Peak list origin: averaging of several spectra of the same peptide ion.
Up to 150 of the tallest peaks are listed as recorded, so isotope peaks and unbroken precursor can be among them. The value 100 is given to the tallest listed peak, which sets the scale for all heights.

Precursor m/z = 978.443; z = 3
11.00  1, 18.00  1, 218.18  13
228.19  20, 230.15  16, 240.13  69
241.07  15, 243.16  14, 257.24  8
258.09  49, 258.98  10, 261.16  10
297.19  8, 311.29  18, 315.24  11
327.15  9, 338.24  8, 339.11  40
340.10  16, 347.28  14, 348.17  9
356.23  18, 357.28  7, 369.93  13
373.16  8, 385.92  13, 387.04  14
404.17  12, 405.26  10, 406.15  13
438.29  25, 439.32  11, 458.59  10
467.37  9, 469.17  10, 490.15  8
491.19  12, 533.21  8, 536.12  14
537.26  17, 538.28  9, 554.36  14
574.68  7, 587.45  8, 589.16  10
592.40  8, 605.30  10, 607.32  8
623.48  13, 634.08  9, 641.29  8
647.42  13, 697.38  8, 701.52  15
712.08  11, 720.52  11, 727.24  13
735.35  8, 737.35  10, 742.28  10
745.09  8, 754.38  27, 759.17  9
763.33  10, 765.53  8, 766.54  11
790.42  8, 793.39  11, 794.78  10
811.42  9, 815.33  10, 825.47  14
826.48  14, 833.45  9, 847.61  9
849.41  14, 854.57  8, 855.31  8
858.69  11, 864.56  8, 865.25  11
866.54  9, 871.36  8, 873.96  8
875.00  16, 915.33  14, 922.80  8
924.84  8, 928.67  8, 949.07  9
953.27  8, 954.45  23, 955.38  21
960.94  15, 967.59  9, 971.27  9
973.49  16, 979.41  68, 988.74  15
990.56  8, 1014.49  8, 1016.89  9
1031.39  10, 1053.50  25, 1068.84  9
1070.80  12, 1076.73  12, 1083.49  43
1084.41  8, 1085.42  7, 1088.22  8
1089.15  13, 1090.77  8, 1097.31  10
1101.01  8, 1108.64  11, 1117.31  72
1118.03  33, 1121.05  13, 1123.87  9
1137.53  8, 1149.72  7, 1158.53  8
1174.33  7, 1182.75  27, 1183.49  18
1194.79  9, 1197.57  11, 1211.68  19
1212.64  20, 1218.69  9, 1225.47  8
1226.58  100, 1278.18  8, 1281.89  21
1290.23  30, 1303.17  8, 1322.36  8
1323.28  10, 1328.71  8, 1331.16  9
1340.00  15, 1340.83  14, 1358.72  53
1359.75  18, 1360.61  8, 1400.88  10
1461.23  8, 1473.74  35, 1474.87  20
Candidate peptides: {"E(-18.01)QVQSM(+15.99)GAEFLELDFKEEAGSGDGYAK": "99%"}
Source protein: NAD(P) transhydrogenase subunit alpha (pntA, P07001)
Protein's organism: Escherichia coli
Order taken from the database: E1-Q2, Q4-S5, G7-E9, F10-L11, E12-L13, D14-F15, S21-D23, G24-Y25, A26-K27
Peak assignments:
m/z 218.18: y2
m/z 240.13: b2
m/z 339.11: b3
m/z 438.29: y4
m/z 537.26: b5-NH3
m/z 554.36: b5
m/z 697.38: y7
m/z 737.35: y14^2+ or y8-NH3
m/z 754.38: y8
m/z 811.42: b8-H2O
m/z 825.47: y9
m/z 858.69: y16^2+
m/z 954.45: y10
m/z 988.74: y18^2+
m/z 990.56: b17^2+
m/z 1083.49: y11
m/z 1084.41: y11 M+1
m/z 1090.77: b19^2+
m/z 1117.31: y21^2+
m/z 1211.68: y12
m/z 1358.72: y13 or b25^2+
m/z 1473.74: y14
m/z 1474.87: y14 M+1

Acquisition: The biological material was derived from Escherichia coli. Fragmentation was done with HCD. Low-resolution MS/MS; allow 0.5 m/z on fragment masses.